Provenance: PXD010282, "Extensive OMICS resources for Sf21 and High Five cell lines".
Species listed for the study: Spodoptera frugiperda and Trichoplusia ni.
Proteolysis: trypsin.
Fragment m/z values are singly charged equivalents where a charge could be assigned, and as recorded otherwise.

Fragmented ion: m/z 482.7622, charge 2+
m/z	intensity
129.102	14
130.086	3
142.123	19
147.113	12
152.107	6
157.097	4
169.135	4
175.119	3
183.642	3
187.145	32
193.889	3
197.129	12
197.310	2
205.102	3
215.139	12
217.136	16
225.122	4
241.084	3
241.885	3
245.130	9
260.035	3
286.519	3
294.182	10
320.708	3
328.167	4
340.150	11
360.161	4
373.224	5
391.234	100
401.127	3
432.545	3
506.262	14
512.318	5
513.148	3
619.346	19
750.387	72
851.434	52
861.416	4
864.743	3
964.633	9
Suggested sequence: LTMIDPFK (confidence 0.99)
Mods: none
Chemical formula: C45H73N9O12S
Monoisotopic mass: 963.5099 Da
Intensity explained: 79%
Cleavages seen: 7 of 7
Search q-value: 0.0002
Protein: Ubiquinone biosynthesis protein (LOC113496685, A0A7E5VTY3)
Observed mass: 963.510 Da
Residues whose order the peaks leave open: none
Assigned peaks: 129.102: y1-H2O+, 130.086: y1-NH3+, 147.113: y1+, 187.145: a2+, 197.129: b2-H2O+, 215.139: b2+, 217.136: internal-MI-CO, 245.130: internal-MI, 294.182: y2+, 328.167: b3-H2O+, 360.161: internal-MID, 373.224: y3-H2O+, 391.234: y3+, 506.262: y4+, 619.346: y5+, 750.387: y6+, 851.434: y7+